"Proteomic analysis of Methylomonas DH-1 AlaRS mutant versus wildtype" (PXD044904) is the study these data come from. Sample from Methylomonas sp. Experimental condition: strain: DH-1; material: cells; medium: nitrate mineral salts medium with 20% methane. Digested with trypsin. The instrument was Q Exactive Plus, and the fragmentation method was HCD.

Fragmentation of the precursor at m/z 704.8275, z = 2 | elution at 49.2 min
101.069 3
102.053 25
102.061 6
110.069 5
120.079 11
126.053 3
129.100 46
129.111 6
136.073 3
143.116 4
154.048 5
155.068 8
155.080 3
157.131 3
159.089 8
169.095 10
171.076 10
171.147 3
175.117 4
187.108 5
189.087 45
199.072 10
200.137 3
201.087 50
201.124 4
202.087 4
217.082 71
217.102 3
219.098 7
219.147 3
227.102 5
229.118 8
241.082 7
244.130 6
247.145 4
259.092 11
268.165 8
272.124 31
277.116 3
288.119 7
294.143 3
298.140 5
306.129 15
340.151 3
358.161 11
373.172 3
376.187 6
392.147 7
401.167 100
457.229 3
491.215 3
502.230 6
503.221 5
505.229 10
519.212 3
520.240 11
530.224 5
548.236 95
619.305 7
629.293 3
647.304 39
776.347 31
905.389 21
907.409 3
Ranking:
- (cam)-VDEFVEEVVSEA | 75%
- none of these | 25%
Observed mass: 1407.640 Da
Fragment matches: 401.167 (b3) | 548.236 (b4) | 217.082 (internal-SE) | 201.087 (y2-18) | 129.100 (a1) | 189.087 (internal-SE-28) | 647.304 (b5) | 272.124 (b2) | 776.347 (b6) | 905.389 (b7) | 306.129 (y3) | 358.161 (internal-VEE) | 120.079 (immonium F) | 520.240 (a4) | 259.092 (internal-EE) | 505.229 (internal-EFVE) | 199.072 (internal-SE-18) | 229.118 (internal-VE) | 219.098 (y2) | 619.305 (a5) | 288.119 (y3-18) | 392.147 (internal-DEF) | 241.082 (internal-EE-18) | 244.130 (a2) | 376.187 (internal-EFV) | 187.108 (internal-VS) | 530.224 (b4-18) | 201.124 (internal-VE-28) | 247.145 (internal-FV) | 340.151 (internal-VEE-18) | 629.293 (b5-18) | 277.116 (internal-EF) | 373.172 (a3) | 457.229 (internal-VEEV) | 219.147 (internal-FV-28) | 491.215 (internal-DEFV)